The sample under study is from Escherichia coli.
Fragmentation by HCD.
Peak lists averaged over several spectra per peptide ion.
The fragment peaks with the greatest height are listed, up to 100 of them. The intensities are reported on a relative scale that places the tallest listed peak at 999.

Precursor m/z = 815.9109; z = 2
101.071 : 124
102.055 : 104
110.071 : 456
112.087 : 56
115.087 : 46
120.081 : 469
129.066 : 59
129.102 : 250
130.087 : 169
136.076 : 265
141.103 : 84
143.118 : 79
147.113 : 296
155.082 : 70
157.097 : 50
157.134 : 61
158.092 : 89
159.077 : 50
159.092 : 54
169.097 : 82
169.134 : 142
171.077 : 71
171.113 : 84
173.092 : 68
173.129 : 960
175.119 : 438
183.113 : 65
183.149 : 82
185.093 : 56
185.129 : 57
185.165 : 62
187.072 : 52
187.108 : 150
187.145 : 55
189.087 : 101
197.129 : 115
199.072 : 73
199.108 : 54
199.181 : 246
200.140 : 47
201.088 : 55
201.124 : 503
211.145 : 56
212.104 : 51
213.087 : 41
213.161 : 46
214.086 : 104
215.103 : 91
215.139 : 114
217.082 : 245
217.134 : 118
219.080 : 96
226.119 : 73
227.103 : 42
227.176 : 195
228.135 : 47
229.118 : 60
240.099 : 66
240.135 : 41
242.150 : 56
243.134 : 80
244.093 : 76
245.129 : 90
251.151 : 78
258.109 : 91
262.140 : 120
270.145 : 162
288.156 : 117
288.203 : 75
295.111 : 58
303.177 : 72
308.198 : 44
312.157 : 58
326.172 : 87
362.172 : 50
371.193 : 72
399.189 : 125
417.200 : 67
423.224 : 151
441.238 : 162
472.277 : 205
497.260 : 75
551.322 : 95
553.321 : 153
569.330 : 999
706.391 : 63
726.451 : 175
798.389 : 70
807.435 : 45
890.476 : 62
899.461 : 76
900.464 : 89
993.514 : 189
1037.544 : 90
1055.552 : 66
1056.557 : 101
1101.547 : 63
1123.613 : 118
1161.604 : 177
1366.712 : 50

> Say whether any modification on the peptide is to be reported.
Yes, record oxidation on M7.

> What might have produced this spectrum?
SLSELFM[+15.9949]THPPLDK
Conf.: firm, 99%

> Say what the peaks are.
569.330: y5 | 173.129: a2 | 201.124: b2 | 120.081: imm(F) | 110.071: imm(H) | 147.113: y1 | 129.102: y1-H2O | 472.277: y4 | 130.087: y1-NH3 | 270.145: b3-H2O | 423.224: int(PPLD) | 399.189: b4-H2O | 262.140: y2 | 288.156: b3 | 102.055: imm(E) | 551.322: y5-H2O | 1037.544: y9-CH4SO | 326.172: int(PLD) | 417.200: b4 | 183.113: b2-H2O | 1101.547: y9 | 706.391: y6 | 890.476: y8-CH4SO | 1366.712: y12-CH4SO | 807.435: y7 | 308.198: int(PPL)

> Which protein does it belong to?
Protease HtpX (htpX, P23894), residues 268 to 281.

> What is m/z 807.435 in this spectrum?
m/z 807.435 represents y7, namely the last 7 residues (THPPLDK), charge 1+.

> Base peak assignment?
The identity of the m/z 569.330 peak is y5: the last 5 residues (PPLDK), charge 1+.

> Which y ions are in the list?
y1, y2, y4, y5, y6, y7 and y9.